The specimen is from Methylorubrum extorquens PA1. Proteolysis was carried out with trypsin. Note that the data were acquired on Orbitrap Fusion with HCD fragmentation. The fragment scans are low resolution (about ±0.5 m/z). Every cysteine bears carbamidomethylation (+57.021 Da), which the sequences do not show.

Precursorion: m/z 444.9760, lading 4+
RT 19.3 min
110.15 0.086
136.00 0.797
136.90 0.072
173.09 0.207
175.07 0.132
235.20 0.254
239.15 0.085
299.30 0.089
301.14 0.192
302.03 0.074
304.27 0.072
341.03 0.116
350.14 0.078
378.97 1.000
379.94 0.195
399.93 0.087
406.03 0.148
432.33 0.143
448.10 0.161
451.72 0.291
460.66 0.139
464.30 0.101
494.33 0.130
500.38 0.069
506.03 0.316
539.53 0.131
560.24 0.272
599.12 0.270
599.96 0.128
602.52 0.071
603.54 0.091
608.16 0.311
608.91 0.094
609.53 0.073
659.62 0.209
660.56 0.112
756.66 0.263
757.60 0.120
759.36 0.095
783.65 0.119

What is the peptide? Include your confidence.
{"VYYHHTGYPGGIKER": "99%"}

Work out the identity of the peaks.
175.07 y1, 304.27 y2, 432.33 y3, 602.52 y5, 659.62 y6, 756.66 y7, 378.97 y7²⁺, 460.66 y8²⁺, 539.53 y10²⁺, 608.16 y11²⁺, 506.03 y13³⁺, 599.12 y11-H2O²⁺, 235.20 a2, 560.24 b9²⁺ or y14³⁺, 110.15 imm. H, 136.00 imm. Y, 660.56 y6+i, 757.60 y7+i

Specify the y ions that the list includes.
y1, y2, y3, y5, y6, y7, y8, y10, y11 and y13.

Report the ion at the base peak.
You are looking at y7²⁺ at m/z 378.97, which corresponds to the last 7 residues (PGGIKER), charge 2+.